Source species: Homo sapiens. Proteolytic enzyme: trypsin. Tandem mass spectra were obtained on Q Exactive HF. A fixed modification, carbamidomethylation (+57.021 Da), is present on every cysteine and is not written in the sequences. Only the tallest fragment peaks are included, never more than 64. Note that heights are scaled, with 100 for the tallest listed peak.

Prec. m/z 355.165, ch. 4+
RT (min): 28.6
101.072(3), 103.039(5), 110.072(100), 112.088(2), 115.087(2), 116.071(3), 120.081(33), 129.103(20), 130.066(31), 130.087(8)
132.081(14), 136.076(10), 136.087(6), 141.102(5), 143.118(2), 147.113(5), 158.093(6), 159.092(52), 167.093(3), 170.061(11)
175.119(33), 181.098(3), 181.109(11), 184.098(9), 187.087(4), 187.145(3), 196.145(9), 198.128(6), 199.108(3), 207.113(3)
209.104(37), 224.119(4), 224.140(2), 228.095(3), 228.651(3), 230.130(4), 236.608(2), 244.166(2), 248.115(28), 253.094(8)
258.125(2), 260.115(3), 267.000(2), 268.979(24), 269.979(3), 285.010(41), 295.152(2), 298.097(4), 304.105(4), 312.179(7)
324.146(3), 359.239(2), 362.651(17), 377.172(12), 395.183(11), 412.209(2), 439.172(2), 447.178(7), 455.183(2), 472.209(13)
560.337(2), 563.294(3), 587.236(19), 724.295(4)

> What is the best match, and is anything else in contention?
HAWIWHDCHR (prob. 99%)

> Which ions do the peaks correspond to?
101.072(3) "n/a", 103.039(5) "n/a", 110.072(100) "immonium H", 112.088(2) "immonium R-NH3", 115.087(2) "n/a", 116.071(3) "n/a", 120.081(33) "n/a", 129.103(20) "n/a", 130.066(31) "n/a", 130.087(8) "n/a"
132.081(14) "n/a", 136.076(10) "n/a", 136.087(6) "n/a", 141.102(5) "n/a", 143.118(2) "n/a", 147.113(5) "n/a", 158.093(6) "y1-NH3", 159.092(52) "immonium W", 167.093(3) "n/a", 170.061(11) "n/a"
175.119(33) "y1", 181.098(3) "n/a", 181.109(11) "a2", 184.098(9) "n/a", 187.087(4) "n/a", 187.145(3) "n/a", 196.145(9) "n/a", 198.128(6) "n/a", 199.108(3) "n/a", 207.113(3) "n/a"
209.104(37) "b2", 224.119(4) "n/a", 224.140(2) "n/a", 228.095(3) "y3-NH3^2", 228.651(3) "n/a", 230.130(4) "internal-AW-CO", 236.608(2) "y3^2", 244.166(2) "n/a", 248.115(28) "n/a", 253.094(8) "internal-HD"
258.125(2) "internal-AW", 260.115(3) "n/a", 267.000(2) "n/a", 268.979(24) "n/a", 269.979(3) "n/a", 285.010(41) "n/a", 295.152(2) "y2-NH3", 298.097(4) "internal-CH", 304.105(4) "n/a", 312.179(7) "y2"
324.146(3) "internal-WH", 359.239(2) "n/a", 362.651(17) "y5^2", 377.172(12) "b3-H2O", 395.183(11) "b3", 412.209(2) "n/a", 439.172(2) "internal-WHD", 447.178(7) "y6-NH3^2", 455.183(2) "y3-NH3", 472.209(13) "y3"
560.337(2) "n/a", 563.294(3) "n/a", 587.236(19) "y4", 724.295(4) "y5"

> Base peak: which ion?
At m/z 110.072: immonium H, corresponding to the immonium ion of histidine.

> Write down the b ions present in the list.
b2 and b3.